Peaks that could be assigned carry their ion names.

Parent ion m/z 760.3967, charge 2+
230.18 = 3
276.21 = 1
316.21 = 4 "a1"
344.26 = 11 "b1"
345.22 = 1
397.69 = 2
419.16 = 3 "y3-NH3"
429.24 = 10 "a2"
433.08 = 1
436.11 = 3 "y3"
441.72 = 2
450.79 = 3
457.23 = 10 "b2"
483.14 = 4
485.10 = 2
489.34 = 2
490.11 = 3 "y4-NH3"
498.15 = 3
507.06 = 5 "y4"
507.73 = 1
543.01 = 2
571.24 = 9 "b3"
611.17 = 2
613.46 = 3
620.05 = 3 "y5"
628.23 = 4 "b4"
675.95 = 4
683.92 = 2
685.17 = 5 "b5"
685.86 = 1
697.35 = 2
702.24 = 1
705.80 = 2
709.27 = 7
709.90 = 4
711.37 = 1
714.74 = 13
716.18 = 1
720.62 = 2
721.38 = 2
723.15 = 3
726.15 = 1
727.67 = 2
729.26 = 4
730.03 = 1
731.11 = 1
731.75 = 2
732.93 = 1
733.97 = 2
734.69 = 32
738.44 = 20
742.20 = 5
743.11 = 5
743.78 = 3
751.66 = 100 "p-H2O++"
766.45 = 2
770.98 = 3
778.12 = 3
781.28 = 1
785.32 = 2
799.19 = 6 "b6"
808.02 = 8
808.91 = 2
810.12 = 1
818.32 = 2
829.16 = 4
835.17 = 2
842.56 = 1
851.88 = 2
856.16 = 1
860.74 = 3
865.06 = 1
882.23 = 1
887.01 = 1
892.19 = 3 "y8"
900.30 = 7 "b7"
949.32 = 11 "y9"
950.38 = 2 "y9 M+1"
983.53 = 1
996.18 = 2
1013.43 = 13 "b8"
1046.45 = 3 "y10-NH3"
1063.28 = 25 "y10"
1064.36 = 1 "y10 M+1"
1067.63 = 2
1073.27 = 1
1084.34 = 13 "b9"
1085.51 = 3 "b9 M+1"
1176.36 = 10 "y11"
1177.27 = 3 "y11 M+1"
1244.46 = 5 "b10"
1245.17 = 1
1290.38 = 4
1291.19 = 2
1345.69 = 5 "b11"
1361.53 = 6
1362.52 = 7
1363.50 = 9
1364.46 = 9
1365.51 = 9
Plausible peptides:
- [TMT6plex]-NINGGNTLAC[Carbamidomethyl]TR (very strong, 99%)
Modifications: a TMT 6/10/11-plex tag on the N-terminus and carbamidomethylation on C10
Molecular formula: C58[13C]4H107N20[15N]O21S
Calculated mass: 1518.7776 Da
Precursor error: +0.8 ppm
Backbone bonds with an ion: 11 of 11
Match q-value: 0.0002
Protein match: Succinate dehydrogenase [ubiquinone] iron-sulfur subunit, mitochondrial (Sdhb, Q9CQA3)
Organism: Mus musculus
Peptide ends: one end was not made by the enzyme

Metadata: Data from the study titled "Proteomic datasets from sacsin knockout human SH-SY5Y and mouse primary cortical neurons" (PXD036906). Organism(s): Mus musculus. The peptides come from proteins digested with trypsin. Spectra were acquired by CID fragmentation. Fragments were measured at unit resolution, so match them within 0.5 m/z.